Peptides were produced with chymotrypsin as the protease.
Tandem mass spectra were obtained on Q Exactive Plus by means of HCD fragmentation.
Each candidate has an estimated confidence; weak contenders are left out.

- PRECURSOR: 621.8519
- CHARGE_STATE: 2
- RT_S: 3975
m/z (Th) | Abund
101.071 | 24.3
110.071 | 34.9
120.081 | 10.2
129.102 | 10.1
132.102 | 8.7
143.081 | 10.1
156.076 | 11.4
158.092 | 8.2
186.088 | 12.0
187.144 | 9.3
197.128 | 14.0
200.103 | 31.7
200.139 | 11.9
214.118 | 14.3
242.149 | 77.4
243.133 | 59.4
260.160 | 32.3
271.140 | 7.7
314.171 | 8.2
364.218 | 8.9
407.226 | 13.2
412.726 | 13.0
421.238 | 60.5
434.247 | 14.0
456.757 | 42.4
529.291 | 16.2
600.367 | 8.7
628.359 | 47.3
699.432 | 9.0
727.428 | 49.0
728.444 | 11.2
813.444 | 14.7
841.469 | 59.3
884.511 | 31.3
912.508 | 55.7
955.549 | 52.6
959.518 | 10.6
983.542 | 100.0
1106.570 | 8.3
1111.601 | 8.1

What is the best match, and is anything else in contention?
* MARAVVVNAAQL | 99%

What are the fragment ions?
101.07 → Imm-Q
132.10 → y1
143.08 → AA internal
158.09 → NA-CO internal
186.09 → NA internal
200.10 → AQ internal
214.12 → VN internal
242.15 → y2-H2O
243.13 → y2-NH3
260.16 → y2
271.14 → AAQ internal
314.17 → y3-NH3
364.22 → b7²⁺
412.73 → b8-NH3²⁺
421.24 → b8²⁺
456.76 → b9²⁺
529.29 → b5
600.37 → a6
628.36 → b6
699.43 → a7
727.43 → b7
841.47 → b8
884.51 → y9
912.51 → b9
955.55 → a10
983.54 → b10
1111.60 → b11

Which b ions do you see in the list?
b5, b6, b7, b8, b9, b10 and b11.

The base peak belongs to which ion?
m/z: 983.542 | Ion: b10 | Description: the first 10 residues (MARAVVVNAA), charge 1+

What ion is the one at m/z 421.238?
The peak at m/z 421.238 belongs to b8²⁺, i.e. the first 8 residues (MARAVVVN), charge 2+.

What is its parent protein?
Mitochondrial 2-oxoglutarate/malate carrier protein (SLC25A11, Q02978), residues 188 to 199.